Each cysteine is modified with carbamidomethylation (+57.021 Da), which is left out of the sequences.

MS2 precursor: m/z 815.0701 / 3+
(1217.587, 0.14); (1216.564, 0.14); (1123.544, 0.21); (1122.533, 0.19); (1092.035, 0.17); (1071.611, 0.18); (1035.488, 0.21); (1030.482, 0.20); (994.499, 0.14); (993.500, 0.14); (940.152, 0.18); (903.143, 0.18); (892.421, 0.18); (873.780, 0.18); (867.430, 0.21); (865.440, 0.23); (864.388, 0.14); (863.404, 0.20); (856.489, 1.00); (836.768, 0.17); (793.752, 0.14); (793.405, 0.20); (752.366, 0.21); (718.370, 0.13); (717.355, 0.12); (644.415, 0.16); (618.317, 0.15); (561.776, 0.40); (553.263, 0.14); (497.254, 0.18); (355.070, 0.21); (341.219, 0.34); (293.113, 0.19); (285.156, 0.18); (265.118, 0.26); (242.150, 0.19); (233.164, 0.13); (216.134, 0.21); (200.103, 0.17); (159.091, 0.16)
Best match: GVQVYLPGQGEVWYDVQSYQK
Estimated probability: 90%
Chemical formula: C113H163N27O34; Calculated monoisotopic mass: 2442.1856 Da; Backbone bonds with an ion: 5 of 20; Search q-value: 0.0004; Protein: Neutral alpha-glucosidase AB (GANAB, F1N6Y1); Protein positions: 786-806; Organism: Bos taurus
Explained peaks:
(1217.587, 0.14) "unknown"; (1216.564, 0.14) "y9+"; (1123.544, 0.21) "unknown"; (1122.533, 0.19) "unknown"; (1092.035, 0.17) "unknown"; (1071.611, 0.18) "unknown"; (1035.488, 0.21) "unknown"; (1030.482, 0.20) "y8+"; (994.499, 0.14) "unknown"; (993.500, 0.14) "unknown"; (940.152, 0.18) "unknown"; (903.143, 0.18) "unknown"; (892.421, 0.18) "y15++"; (873.780, 0.18) "unknown"; (867.430, 0.21) "y7+"; (865.440, 0.23) "unknown"; (864.388, 0.14) "unknown"; (863.404, 0.20) "unknown"; (856.489, 1.00) "unknown"; (836.768, 0.17) "unknown"; (793.752, 0.14) "unknown"; (793.405, 0.20) "unknown"; (752.366, 0.21) "unknown"; (718.370, 0.13) "unknown"; (717.355, 0.12) "unknown"; (644.415, 0.16) "unknown"; (618.317, 0.15) "unknown"; (561.776, 0.40) "unknown"; (553.263, 0.14) "unknown"; (497.254, 0.18) "unknown"; (355.070, 0.21) "unknown"; (341.219, 0.34) "unknown"; (293.113, 0.19) "unknown"; (285.156, 0.18) "b3+"; (265.118, 0.26) "unknown"; (242.150, 0.19) "unknown"; (233.164, 0.13) "unknown"; (216.134, 0.21) "unknown"; (200.103, 0.17) "unknown"; (159.091, 0.16) "immonium W"
Likely co-fragmented peptide: KLHDEEIQELQAQIQEQHVQIDMDVSKPDLTAALR [z=5] - 644.415 -> y6+; 856.489 -> y8+; 865.440 -> b7+; 993.500 -> b8+; 1071.611 -> y10+

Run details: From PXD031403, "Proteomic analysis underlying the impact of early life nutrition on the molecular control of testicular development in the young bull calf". Species of origin: Bos taurus. Cleaved with trypsin. Fragmentation: HCD; instrument: Q Exactive.